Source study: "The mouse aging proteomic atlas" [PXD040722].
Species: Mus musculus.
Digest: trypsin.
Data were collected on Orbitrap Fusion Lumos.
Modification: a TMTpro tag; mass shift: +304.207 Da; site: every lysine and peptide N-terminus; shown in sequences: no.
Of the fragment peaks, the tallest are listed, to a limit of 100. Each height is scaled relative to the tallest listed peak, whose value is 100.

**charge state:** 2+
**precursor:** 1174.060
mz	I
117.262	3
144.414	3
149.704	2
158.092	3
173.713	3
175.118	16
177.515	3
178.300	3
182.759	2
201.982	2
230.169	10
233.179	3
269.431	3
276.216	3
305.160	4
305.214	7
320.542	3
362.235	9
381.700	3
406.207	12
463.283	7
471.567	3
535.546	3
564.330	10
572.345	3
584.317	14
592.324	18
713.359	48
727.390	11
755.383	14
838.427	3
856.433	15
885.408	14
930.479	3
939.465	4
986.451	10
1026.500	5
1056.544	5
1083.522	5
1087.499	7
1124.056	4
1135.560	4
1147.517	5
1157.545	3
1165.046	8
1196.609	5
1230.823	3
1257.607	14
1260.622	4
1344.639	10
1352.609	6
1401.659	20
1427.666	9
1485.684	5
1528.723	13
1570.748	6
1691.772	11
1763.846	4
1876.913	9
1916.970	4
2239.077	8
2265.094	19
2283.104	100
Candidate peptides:
1) GTEYTM(ox)SGLTTGDEYVFR, probability 99%
Modifications: oxidation on M6
Formula: C96[13C]7H156N22[15N]2O36S
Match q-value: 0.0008
Protein: Titin (Ttn, A2ASS6)
Taxon: Mus musculus
Measured neutral mass: 2346.105 Da
Residues whose order the peaks leave open: G12-D13, Y15-F17
Assignments:
- y1-NH3, 158.092
- y1, 175.118
- y2-NH3, 305.160
- whole tag, 305.214
- b1, 362.235
- b2, 463.283
- a3, 564.330
- y4, 584.317
- b3, 592.324
- y5, 713.359
- a4, 727.390
- b4, 755.383
- b5-H2O, 838.427
- b5, 856.433
- y7, 885.408
- b6-CH4SO, 939.465
- y8, 986.451
- b7-CH4SO, 1026.500
- b8-CH4SO, 1083.522
- y9, 1087.499
- b8, 1147.517
- parent-H2O(2+), 1165.046
- b9-CH4SO, 1196.609
- y11, 1257.607
- y12, 1344.639
- y13-CH4SO, 1427.666
- y14-CH4SO, 1528.723
- b13-CH4SO, 1570.748